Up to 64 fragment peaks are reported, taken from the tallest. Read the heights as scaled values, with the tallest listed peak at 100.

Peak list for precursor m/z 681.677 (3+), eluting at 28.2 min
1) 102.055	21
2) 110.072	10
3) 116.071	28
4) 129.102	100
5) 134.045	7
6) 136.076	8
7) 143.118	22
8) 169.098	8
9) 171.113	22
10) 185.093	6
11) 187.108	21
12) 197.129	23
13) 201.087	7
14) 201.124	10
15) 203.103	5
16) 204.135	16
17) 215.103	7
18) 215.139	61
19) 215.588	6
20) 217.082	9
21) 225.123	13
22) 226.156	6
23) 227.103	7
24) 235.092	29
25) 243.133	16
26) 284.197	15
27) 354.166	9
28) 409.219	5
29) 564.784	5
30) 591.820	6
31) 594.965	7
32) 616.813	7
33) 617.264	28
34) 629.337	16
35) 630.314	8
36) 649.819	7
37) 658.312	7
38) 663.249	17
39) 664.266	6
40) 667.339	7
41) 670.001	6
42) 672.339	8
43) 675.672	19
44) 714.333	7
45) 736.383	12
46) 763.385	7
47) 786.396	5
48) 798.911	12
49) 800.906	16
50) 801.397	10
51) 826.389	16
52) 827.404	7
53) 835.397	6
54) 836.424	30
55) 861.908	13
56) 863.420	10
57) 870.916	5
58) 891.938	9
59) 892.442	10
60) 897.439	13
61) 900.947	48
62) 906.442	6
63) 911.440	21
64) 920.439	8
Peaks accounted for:
y2 +KG 204.135
y12²⁺ 629.337
y14²⁺ +VD 736.383
y15²⁺ +E 800.906
y16²⁺ +A 836.424
y17²⁺ +E 900.947
b2 +EL 243.133
b15²⁺ 835.397
b16²⁺ +A 870.916
b17²⁺ +V 920.439
y2-NH3 187.108
y17-H2O²⁺ 891.938
y17-NH3²⁺ 892.442
b2-H2O 225.123
b3-H2O 354.166
b15-H2O²⁺ 826.389
b16-H2O²⁺ 861.908
b17-H2O²⁺ 911.440
a1 102.055
a2 215.139
precursor-H2O³⁺ 675.672
internal AV-CO 143.118
internal AV 171.113
internal EA 201.087
internal VD 215.103
Proposed peptide: ELEAEVDAEQRRGADAVKG
Chance of being right: 0.90
Modifications: none | Formula: C83H139N27O33 | Calculated monoisotopic mass: 2042.0029 Da | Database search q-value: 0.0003

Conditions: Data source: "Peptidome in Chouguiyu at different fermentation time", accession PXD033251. The analysed material came from Siniperca chuatsi. Sample conditions: material: fermented fish (Chouguiyu); treatment: spontaneous fermentation; time: 8 days fermentation; extract: peptide extract (0.01 M HCl, ethanol deproteinised). Enzyme: none (no digestion step). Measured on Q Exactive HF (HCD).